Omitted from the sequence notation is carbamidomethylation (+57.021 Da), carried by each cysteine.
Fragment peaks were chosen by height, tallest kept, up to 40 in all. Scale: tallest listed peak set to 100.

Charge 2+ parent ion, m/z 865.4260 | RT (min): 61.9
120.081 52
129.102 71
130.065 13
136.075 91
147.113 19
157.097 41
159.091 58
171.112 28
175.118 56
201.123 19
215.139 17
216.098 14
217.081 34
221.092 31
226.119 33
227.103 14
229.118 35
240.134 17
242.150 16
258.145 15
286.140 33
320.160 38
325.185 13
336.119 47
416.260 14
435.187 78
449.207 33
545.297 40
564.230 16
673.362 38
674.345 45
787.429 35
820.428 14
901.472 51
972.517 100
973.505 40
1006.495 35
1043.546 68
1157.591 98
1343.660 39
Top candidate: LGSEWNAANLEELQR (prob. 99%)
Modifications: none
Chemical formula: C74H116N22O26
Monoisotopic mass: 1728.8431 Da
Precursor mass error: -3.3 ppm
Matched intensity: 46%
Backbone bonds with an ion: 12 of 14
Protein match: Protein phosphatase Slingshot homolog 3 (SSH3, Q8TE77)
Organism: Homo sapiens
Order taken from the database: L1-G2, L13-Q14
Annotation: [(175.118, "y1+"), (416.260, "y3+"), (545.297, "y4+"), (674.345, "y5+"), (787.429, "y6+"), (901.472, "y7+"), (972.517, "y8+"), (1043.546, "y9+"), (1157.591, "y10+"), (1343.660, "y11+"), (171.112, "b2+"), (258.145, "b3+"), (240.134, "b3-H2O+"), (217.081, "internal SE"), (242.150, "internal LQ"), (159.091, "immonium W")]

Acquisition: Sample: Homo sapiens. Experimental condition: clinical group: rheumatoid arthritis; material: CD14+ monocytes; treatment: tocilizumab; time: 4 months; method: LC-MS/MS Q Exactive. Peptide fragmentation: HCD.